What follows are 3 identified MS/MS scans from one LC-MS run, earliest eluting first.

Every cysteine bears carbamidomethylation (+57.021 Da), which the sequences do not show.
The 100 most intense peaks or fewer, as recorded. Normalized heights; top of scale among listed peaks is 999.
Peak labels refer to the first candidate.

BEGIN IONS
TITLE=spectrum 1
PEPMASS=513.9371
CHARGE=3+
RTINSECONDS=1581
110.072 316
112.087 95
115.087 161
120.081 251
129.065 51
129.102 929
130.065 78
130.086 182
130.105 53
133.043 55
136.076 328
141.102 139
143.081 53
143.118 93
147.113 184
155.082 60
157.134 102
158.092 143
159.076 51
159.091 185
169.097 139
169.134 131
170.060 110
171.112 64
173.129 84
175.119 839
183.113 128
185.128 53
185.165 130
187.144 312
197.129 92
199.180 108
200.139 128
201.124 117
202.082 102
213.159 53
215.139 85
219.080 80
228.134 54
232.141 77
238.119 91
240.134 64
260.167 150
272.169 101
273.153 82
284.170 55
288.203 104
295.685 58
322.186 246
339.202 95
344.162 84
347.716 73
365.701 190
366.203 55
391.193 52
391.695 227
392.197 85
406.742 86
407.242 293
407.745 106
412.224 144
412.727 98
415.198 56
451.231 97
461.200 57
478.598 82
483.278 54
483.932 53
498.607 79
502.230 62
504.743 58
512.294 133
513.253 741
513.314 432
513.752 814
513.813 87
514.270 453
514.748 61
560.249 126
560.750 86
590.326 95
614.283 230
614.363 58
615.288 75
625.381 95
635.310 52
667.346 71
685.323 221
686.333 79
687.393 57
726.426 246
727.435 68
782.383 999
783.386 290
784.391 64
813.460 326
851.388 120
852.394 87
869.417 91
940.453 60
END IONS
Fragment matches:
175.119 y1
322.186 y2
451.231 y3
685.323 y5
782.383 y6
391.695 y6 2+
869.417 y7
940.453 y8
129.102 b2 2+
158.092 y1-NH3
344.162 internal PVM(+15.99)
415.198 internal PVM(+15.99)A
461.200 internal PAYE
502.230 internal PVM(+15.99)AS
112.087 imm. R-NH3
120.081 imm. F
136.076 imm. Y
392.197 y6 2+ isotope
783.386 y6 isotope
784.391 y6 2nd isotope
Interpretation: KKPVM(+15.99)ASPAYEFR (99%)
Elemental formula: C70H110N18O19S | Monoisotopic mass: 1538.7915 Da | Intensity explained: 33% | Bond coverage: 8 of 12

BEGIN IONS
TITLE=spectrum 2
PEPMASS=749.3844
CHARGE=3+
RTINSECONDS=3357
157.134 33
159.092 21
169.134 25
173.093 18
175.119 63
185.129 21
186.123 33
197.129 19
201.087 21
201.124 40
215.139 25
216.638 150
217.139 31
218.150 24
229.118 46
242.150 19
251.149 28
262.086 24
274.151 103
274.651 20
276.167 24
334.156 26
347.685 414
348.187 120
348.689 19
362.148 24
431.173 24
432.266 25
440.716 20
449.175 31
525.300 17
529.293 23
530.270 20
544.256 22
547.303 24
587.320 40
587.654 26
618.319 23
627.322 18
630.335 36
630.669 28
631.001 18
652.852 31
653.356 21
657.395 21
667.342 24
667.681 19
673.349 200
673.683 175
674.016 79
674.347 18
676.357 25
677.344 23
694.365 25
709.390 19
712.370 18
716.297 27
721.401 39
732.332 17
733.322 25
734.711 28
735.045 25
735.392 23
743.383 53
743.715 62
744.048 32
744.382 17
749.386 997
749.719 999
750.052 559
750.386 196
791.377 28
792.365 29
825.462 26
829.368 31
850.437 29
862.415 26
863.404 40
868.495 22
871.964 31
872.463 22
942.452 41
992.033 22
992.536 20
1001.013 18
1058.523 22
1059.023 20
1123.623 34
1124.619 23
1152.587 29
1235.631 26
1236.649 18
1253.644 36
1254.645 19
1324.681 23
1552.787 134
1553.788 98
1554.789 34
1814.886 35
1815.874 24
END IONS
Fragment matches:
175.119 y1
276.167 y2
432.266 y3
216.638 y3 2+
274.151 y4 2+
694.365 y5
347.685 y5 2+
440.716 y7 2+
652.852 y11 2+
709.390 y12 2+
630.335 y16 3+
673.349 y17 3+
229.118 b2
829.368 b7
942.452 b8
1152.587 b10
1253.644 b11
627.322 b11 2+
1552.787 b14
850.437 b15 2+
1814.886 b16
530.270 y4-NH3
676.357 y5-H2O
791.377 y6-H2O
792.365 y6-NH3
862.415 y7-H2O
863.404 y7-NH3
871.964 y15-NH3 2+
1058.523 y18-NH3 2+
1235.631 b11-H2O
618.319 b11-H2O 2+
201.124 a2
743.383 parent-H2O 3+
749.386 parent 3+
157.134 internal IA-CO
185.129 internal IA
197.129 internal LT-H2O
215.139 internal LT
217.139 y3 2+ isotope
274.651 y4 2+ isotope
348.187 y5 2+ isotope
348.689 y5 2+ 2nd isotope
630.669 y16 3+ isotope
631.001 y16 3+ 2nd isotope
653.356 y11 2+ isotope
673.683 y17 3+ isotope
674.016 y17 3+ 2nd isotope
674.347 y17 3+ 3rd isotope
743.715 parent-H2O 3+ isotope
744.048 parent-H2O 3+ 2nd isotope
744.382 parent-H2O 3+ 3rd isotope
749.719 parent 3+ isotope
750.052 parent 3+ 2nd isotope
750.386 parent 3+ 3rd isotope
872.463 y15-NH3 2+ isotope
1059.023 y18-NH3 2+ isotope
1254.645 b11 isotope
1553.788 b14 isotope
1554.789 b14 2nd isotope
Interpretation: LDEEGERIPLTIADFDRTR (99%)
Elemental formula: C96H156N28O34 | Monoisotopic mass: 2245.1339 Da | Intensity explained: 85% | Bond coverage: 12 of 18

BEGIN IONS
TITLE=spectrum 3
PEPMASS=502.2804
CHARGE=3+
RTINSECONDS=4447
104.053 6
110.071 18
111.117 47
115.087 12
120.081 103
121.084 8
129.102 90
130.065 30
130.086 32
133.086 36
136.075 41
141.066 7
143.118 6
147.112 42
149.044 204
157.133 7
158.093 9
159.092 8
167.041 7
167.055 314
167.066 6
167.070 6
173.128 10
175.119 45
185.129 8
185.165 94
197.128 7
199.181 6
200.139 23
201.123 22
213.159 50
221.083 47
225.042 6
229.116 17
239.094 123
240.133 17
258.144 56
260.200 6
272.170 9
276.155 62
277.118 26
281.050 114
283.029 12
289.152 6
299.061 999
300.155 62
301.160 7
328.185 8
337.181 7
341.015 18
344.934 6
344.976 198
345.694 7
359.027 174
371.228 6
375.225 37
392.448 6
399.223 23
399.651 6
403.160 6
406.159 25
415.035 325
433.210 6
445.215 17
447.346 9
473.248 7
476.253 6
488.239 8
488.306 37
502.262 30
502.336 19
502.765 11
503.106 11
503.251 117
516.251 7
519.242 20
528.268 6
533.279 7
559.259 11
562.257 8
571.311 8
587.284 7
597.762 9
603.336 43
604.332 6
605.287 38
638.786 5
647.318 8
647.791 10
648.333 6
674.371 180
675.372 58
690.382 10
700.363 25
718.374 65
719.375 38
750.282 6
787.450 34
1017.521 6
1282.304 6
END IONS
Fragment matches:
147.112 y1
276.155 y2
375.225 y3
488.306 y4
603.336 y5
674.371 y6
787.450 y7
200.139 b2
476.253 b4
605.287 b5
718.374 b6
1017.521 b9
129.102 y1-H2O
130.086 y1-NH3
258.144 y2-H2O
587.284 b5-H2O
700.363 b6-H2O
690.382 a6
120.081 imm. F
121.084 imm. F isotope
675.372 y6 isotope
719.375 b6 isotope
Interpretation: AKFEELIADLVEK (99%)
Elemental formula: C69H113N15O22 | Monoisotopic mass: 1503.8185 Da | Intensity explained: 22% | Bond coverage: 10 of 12

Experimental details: Material from Moorella thermoacetica ATCC 39073 was analysed. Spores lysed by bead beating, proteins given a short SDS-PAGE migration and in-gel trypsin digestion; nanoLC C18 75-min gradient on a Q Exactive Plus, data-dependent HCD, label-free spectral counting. Digestion protease: trypsin. The spectra come from Exactive Plus, and fragmentation was by HCD.